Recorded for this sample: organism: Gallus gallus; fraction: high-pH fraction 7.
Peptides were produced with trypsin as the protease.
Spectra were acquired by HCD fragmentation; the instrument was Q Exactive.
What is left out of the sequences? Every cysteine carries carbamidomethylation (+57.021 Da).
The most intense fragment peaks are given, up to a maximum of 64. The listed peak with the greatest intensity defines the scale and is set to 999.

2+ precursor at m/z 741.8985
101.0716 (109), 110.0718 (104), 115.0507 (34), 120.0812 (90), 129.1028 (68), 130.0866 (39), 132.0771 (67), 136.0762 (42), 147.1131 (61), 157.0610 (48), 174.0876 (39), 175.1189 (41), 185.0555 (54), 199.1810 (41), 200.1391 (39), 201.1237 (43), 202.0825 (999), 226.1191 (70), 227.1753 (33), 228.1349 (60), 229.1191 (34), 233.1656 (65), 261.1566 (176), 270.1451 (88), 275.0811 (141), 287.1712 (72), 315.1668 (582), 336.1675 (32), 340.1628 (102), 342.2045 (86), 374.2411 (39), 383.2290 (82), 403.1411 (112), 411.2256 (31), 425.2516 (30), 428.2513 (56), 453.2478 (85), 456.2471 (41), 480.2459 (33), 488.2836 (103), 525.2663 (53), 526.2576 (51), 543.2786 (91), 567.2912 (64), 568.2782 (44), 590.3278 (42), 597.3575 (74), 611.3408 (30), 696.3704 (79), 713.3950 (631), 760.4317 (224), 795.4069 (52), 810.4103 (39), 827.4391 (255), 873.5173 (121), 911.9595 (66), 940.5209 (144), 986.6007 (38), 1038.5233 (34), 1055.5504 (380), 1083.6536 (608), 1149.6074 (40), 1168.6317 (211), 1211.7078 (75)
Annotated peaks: y1 +K at 147.1131, y2 +N at 261.1566, y3 +I at 374.2411, y4 +N at 488.2836, y6 +PQ at 713.3950, y7 +N at 827.4391, y8 +L at 940.5209, y9 +D at 1055.5504, y10 +L at 1168.6317, b2 +SN at 202.0825, b3 +L at 315.1668, b4 +L at 428.2513, b5 +D at 543.2786, y1-18 at 129.1028, y1-17 at 130.0866, y6-17 at 696.3704, y7-17 at 810.4103, y9-17 at 1038.5233, b2-17 at 185.0555, b4-17 at 411.2256, b5-18 at 525.2663, a2 at 174.0876, a3 at 287.1712, internal LL-28 at 199.1810, internal NL-28 at 200.1391, internal LD-28 at 201.1237, internal PQ at 226.1191, internal LL at 227.1753, internal NL at 228.1349, internal LD at 229.1191, internal NPQ at 340.1628, internal LLD at 342.2045, internal LNPQ at 453.2478, internal NLLD at 456.2471, internal PQNIN at 567.2912, imm. Q at 101.0716
Best hit: SNLLDLNPQNINK (99%)
Mods: none
Monoisotopic mass: 1481.7838 Da
Error: -0.9 ppm
Observed mass: 1481.782 Da
Specificity: one end was not made by the enzyme
Residues whose order the peaks leave open: S1-N2, P8-Q9